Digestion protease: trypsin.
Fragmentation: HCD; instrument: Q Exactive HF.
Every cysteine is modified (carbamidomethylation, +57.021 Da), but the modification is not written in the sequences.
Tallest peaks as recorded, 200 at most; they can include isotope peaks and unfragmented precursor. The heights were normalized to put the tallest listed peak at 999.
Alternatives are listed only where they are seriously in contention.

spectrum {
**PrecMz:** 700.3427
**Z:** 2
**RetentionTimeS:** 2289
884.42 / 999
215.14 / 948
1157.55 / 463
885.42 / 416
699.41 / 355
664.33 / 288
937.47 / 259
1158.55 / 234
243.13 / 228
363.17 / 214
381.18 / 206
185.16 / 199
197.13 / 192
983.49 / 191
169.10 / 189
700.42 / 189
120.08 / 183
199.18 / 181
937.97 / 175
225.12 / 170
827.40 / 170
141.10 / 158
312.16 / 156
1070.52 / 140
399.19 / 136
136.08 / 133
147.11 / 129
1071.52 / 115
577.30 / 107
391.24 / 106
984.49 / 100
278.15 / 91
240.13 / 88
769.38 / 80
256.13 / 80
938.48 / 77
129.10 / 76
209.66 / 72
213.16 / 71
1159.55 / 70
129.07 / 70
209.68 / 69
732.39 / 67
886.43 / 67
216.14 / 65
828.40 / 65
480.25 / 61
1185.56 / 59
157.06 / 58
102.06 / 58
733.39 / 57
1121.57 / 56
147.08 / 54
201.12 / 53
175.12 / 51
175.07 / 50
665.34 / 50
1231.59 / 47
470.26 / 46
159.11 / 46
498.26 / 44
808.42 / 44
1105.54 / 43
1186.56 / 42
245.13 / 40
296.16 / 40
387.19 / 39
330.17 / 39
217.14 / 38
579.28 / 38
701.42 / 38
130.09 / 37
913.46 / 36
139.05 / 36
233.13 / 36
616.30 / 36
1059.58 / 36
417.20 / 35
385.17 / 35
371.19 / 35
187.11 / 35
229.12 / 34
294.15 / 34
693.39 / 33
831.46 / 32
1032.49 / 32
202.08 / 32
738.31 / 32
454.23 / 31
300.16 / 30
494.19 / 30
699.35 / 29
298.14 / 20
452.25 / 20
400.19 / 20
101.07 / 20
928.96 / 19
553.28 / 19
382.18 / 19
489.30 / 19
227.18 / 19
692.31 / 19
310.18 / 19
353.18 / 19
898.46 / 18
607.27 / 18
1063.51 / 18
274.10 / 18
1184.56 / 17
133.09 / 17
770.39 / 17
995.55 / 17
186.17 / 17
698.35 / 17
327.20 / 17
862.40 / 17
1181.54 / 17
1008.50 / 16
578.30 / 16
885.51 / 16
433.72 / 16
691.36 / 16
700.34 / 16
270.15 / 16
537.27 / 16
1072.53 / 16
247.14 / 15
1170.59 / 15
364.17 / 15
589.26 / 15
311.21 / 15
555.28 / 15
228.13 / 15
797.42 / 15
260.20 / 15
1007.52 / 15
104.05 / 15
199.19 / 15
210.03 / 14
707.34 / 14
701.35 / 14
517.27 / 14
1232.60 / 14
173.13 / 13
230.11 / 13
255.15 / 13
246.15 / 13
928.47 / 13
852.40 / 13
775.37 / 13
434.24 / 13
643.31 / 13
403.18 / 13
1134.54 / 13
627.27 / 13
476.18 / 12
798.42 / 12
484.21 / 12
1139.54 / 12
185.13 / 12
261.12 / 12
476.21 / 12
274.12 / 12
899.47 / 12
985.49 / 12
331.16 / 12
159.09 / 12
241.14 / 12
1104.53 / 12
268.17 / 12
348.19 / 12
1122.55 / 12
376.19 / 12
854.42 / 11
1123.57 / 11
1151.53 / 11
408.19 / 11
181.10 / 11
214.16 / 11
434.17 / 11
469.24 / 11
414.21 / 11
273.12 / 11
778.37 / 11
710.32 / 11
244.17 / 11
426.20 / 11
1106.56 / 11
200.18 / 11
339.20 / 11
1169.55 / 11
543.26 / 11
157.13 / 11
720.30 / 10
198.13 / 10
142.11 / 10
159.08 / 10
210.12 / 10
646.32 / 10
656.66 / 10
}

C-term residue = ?
That is lysine (K).

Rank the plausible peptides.
1. EISSVGYSGELMK (prob. 99%)

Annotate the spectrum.
| m/z | ion |
|---|---|
| 147.11 | y1 |
| 278.15 | y2 |
| 391.24 | y3 |
| 577.30 | y5 |
| 664.33 | y6 |
| 827.40 | y7 |
| 884.42 | y8 |
| 983.49 | y9 |
| 1070.52 | y10 |
| 1157.55 | y11 |
| 579.28 | y11++ |
| 243.13 | b2 |
| 330.17 | b3 |
| 417.20 | b4 |
| 129.10 | y1-H2O |
| 130.09 | y1-NH3 |
| 261.12 | y2-NH3 |
| 646.32 | y6-H2O |
| 1139.54 | y11-H2O |
| 225.12 | b2-H2O |
| 312.16 | b3-H2O |
| 399.19 | b4-H2O |
| 498.26 | b5-H2O |
| 555.28 | b6-H2O |
| 862.40 | b9-H2O |
| 1104.53 | b11-H2O |
| 102.06 | a1 |
| 215.14 | a2 |
| 700.34 | parent++ |
| 147.08 | int SS-CO |
| 157.06 | int SS-H2O |
| 159.11 | int SV-CO |
| 169.10 | int SV-H2O |
| 173.13 | int IS-CO |
| 175.07 | int SS |
| 187.11 | int SV |
| 201.12 | int IS |
| 274.10 | int SGE |
| 300.16 | int GEL |
| 331.16 | int SSVG |
| 387.19 | int SGEL |
| 104.05 | Imm-M |
| 136.08 | Imm-Y |
| 216.14 | a2 13C |
| 400.19 | b4-H2O 13C |
| 578.30 | y5 13C |
| 665.34 | y6 13C |
| 828.40 | y7 13C |
| 885.42 | y8 13C |
| 886.43 | y8 13C2 |
| 984.49 | y9 13C |
| 985.49 | y9 13C2 |
| 1071.52 | y10 13C |
| 1072.53 | y10 13C2 |
| 1158.55 | y11 13C |
| 1159.55 | y11 13C2 |